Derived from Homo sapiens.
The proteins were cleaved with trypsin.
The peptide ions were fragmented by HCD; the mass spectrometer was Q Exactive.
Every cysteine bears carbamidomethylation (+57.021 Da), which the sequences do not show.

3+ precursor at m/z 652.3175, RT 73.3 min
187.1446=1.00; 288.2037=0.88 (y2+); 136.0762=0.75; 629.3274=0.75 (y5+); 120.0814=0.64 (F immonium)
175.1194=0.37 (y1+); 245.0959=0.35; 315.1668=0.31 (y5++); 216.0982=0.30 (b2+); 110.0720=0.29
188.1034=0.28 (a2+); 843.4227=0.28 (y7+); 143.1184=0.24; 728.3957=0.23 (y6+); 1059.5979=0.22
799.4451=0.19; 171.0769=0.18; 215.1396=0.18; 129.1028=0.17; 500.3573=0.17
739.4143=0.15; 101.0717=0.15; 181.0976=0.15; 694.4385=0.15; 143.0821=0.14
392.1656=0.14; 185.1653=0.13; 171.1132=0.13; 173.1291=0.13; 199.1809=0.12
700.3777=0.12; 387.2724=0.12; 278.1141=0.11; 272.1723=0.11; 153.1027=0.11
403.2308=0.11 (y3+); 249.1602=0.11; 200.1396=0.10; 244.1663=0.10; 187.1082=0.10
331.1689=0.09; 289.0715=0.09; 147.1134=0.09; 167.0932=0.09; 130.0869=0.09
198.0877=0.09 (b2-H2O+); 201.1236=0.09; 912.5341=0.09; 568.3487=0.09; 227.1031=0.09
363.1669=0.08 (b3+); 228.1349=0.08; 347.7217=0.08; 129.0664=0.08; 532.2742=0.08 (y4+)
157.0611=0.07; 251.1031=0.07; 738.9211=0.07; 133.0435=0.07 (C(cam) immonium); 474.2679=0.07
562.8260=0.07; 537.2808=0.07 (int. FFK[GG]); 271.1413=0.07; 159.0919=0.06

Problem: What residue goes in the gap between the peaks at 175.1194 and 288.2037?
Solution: A gap of 113.0843 fits leucine or isoleucine (L/I), residue mass 113.0841.

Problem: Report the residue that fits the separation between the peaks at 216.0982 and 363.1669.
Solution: Subtraction gives 147.0687, which matches the residue mass of phenylalanine (F) (147.0684).

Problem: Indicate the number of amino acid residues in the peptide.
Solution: Its length is 15 residues.

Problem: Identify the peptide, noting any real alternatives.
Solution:
- NTFFK[GG]CTVDVPEDLR (prob. 0.99)